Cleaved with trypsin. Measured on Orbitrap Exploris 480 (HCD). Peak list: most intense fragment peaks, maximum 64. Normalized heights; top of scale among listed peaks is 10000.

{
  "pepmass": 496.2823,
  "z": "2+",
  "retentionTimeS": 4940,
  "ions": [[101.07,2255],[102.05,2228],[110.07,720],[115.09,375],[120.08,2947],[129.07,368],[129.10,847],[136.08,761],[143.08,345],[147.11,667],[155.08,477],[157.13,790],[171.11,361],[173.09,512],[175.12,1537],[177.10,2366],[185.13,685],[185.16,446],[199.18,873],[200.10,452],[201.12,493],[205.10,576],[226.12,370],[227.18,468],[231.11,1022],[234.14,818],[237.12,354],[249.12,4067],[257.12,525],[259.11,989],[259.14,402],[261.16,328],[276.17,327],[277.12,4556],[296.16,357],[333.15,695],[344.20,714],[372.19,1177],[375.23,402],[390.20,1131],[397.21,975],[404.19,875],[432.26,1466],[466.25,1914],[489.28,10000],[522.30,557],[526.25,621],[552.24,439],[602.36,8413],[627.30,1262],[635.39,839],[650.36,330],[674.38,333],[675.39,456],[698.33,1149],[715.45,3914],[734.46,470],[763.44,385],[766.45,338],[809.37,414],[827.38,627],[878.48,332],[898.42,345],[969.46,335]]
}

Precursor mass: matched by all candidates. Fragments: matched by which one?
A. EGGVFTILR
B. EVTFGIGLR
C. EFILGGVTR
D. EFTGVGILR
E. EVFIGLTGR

The answer is EFILGGVTR, option C. Matching b and y ions: 1 for A, 2 for B, 9 for C, 3 for D and 3 for E.

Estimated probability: 0.90
Close rivals: EFLLGGVTR (prob. 0.10)
Peak assignments, taking the likeliest candidate: 102.05 = a1, 120.08 = immonium F, 171.11 = LG internal, 175.12 = y1, 199.18 = IL-CO internal, 201.12 = VT internal, 227.18 = IL internal, 249.12 = a2, 259.11 = b2-H2O, 259.14 = y2-NH3, 261.16 = FI internal, 276.17 = y2, 277.12 = b2, 372.19 = b3-H2O, 375.23 = y3, 390.20 = b3, 432.26 = y4, 489.28 = y5, 602.36 = y6, 715.45 = y7
Likely co-fragmented peptide: GFQAIAAEATEYSK [z=3] - 147.11 = y1, 205.10 = b2, 234.14 = y2, 333.15 = b3, 397.21 = y3, 404.19 = b4, 526.25 = y4, 627.30 = y5, 827.38 = y7, 898.42 = y8